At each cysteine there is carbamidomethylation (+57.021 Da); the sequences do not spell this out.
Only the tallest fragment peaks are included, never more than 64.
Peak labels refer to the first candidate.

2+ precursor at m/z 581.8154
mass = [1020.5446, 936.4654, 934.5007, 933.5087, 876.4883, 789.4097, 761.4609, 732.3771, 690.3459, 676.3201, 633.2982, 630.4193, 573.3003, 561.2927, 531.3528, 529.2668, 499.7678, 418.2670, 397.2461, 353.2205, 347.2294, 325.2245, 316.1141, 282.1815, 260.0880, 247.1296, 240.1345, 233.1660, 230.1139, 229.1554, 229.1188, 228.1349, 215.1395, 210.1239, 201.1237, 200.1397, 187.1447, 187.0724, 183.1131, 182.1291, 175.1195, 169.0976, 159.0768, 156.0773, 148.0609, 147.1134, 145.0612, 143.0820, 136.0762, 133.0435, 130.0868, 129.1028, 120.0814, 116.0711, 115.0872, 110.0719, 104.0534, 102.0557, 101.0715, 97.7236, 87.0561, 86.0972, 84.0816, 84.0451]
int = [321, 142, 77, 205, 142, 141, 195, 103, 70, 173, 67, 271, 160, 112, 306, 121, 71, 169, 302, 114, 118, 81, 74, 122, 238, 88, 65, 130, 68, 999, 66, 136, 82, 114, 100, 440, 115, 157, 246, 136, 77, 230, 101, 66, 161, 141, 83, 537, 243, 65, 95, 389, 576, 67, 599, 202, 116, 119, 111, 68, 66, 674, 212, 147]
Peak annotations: 147.1134: y1+ +K, 347.2294: y3+ +TV, 418.2670: y4+ +A, 531.3528: y5+ +L, 630.4193: y6+ +V, 761.4609: y7+ +M, 876.4883: y8+ +D, 933.5087: y9+ +G, 1020.5446: y10+ +S, 143.0820: b2+ +AA, 230.1139: b3+ +S, 129.1028: y1-H2O+, 130.0868: y1-NH3+, 229.1554: y2-NH3+, 115.0872: a2+, 573.3003: p-NH3++, 145.0612: internal-SG, 159.0768: internal-AS, 183.1131: internal-TV-H2O, 201.1237: internal-TV, 260.0880: internal-SGD, 84.0816: imm K-NH3, 86.0972: imm L/I, 104.0534: imm M
Call: AASGDMVLATVK
Certainty: very high, 99%
Matched intensity: 54% | Organism: Nematostella vectensis | Specificity: one end was not made by the enzyme | Residues the ladder does not order: T10-V11

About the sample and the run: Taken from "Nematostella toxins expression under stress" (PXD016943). The sample is from Nematostella vectensis. Conditions of this sample: material: whole polyps (3 females pooled); strain: North Carolina population; treatment: control (20 °C, normal conditions). Peptides were produced with trypsin as the protease. Which instrument and fragmentation? Q Exactive and HCD.